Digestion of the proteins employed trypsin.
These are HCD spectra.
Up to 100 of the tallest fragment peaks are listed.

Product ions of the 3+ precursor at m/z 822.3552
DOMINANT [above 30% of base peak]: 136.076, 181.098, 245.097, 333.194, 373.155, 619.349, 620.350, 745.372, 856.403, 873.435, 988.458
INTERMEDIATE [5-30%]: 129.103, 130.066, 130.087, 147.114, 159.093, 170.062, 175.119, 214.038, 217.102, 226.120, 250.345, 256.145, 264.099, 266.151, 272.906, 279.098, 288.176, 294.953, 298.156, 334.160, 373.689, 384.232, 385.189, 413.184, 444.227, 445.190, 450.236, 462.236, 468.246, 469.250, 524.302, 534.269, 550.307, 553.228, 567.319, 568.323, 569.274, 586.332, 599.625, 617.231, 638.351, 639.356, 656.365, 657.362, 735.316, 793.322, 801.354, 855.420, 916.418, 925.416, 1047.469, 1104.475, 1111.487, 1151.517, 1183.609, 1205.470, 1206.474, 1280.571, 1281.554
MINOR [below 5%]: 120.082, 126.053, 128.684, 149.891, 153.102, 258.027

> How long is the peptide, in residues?
19 residues in total.

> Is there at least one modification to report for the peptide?
Yes, this peptide carries oxidation on M1.

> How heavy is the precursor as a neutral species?
Neutral mass = 3 × (m/z − 1.00728) = 2464.044 Da.

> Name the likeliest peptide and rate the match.
M[Oxidation]PQEDERPADEYDQPWEWK, near certain, 99%

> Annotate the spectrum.
147.114 -> y1; 333.194 -> y2; 462.236 -> y3; 745.372 -> y5; 873.435 -> y6; 988.458 -> y7; 1151.517 -> y8; 1280.571 -> y9; 245.097 -> b2; 373.155 -> b3; 617.231 -> b5; 129.103 -> y1-H2O; 130.087 -> y1-NH3; 444.227 -> y3-H2O; 855.420 -> y6-H2O; 856.403 -> y6-NH3; 916.418 -> y14-NH3^2; 181.098 -> b2-CH4SO; 553.228 -> b5-CH4SO; 217.102 -> a2; 226.120 -> int PQ; 279.098 -> int YD; 413.184 -> int PWE; 136.076 -> immonium Y; 159.093 -> immonium W

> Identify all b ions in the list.
b2, b3 and b5.

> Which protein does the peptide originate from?
SH2 domain-containing adapter protein D (SHD, Q96IW2), residues 170 to 188.

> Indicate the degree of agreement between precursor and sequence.
Calculated m/z: 822.3499; error: +6.5 ppm.